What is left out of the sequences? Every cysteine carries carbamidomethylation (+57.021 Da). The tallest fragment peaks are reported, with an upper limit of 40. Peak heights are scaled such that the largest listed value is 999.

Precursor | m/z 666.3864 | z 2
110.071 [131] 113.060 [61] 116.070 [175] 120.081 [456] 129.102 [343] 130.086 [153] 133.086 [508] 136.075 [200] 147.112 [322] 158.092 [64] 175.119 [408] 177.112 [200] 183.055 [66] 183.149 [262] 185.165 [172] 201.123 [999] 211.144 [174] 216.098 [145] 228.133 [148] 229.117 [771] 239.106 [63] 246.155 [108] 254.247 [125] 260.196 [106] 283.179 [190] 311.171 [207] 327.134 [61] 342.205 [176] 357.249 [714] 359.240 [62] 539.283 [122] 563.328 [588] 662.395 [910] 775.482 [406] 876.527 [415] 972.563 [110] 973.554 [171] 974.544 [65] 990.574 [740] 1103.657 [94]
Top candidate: DLLNTIVGFLAR (99%)
Mods: none | Formula: C61H102N16O17 | Bond coverage: 9 of 11 | Precursor neutral mass: 1330.758 Da | Order not shown by the fragments: D1-L2, G8-F9
Peak annotations: {"120.081": "immonium F", "158.092": "y1-NH3", "175.119": "y1", "201.123": "a2", "216.098": "int. NT", "228.133": "int. LN", "229.117": "b2", "246.155": "y2", "342.205": "b3", "359.240": "y3", "539.283": "b5-H2O", "563.328": "y5", "662.395": "y6", "775.482": "y7", "876.527": "y8", "972.563": "y9-H2O", "990.574": "y9", "1103.657": "y10"}

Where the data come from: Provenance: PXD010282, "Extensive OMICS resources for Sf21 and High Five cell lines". The study covers Spodoptera frugiperda and Trichoplusia ni. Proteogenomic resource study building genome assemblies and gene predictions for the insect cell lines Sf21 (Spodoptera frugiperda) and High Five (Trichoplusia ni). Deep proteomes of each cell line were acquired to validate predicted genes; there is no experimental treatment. Peptides were generated by digestion with trypsin. Where isotope peaks gave a fragment's charge, it was converted to its singly charged m/z.